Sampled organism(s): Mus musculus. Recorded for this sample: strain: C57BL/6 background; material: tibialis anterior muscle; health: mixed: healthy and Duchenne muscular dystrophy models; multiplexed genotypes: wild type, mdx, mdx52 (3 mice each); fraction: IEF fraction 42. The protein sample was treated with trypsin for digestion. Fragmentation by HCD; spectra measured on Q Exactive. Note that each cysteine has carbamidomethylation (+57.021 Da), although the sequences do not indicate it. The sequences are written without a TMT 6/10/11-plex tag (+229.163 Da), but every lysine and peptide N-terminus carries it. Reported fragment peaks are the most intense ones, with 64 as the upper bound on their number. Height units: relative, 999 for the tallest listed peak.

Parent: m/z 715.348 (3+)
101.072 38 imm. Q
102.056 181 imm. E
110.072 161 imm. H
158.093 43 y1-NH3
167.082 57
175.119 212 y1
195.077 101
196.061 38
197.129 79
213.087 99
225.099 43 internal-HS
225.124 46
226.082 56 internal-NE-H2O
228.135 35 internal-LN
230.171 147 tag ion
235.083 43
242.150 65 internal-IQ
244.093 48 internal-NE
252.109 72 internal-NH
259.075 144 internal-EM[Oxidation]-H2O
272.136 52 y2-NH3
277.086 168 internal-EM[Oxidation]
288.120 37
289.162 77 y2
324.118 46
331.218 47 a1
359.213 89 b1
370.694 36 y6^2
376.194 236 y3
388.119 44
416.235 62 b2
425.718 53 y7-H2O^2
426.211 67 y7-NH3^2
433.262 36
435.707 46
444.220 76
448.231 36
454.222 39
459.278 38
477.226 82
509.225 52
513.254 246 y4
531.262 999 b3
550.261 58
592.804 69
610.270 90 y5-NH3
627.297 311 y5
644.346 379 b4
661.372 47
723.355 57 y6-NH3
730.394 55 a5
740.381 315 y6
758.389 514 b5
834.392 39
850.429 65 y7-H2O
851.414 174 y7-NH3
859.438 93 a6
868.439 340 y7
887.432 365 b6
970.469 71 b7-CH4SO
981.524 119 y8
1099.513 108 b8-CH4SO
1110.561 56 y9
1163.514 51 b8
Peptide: EGDLNEM[Oxidation]EIQLNHSNR [high]
Elemental formula: C84[13C]4H143N26[15N]O33S | Share of listed intensity explained: 84% | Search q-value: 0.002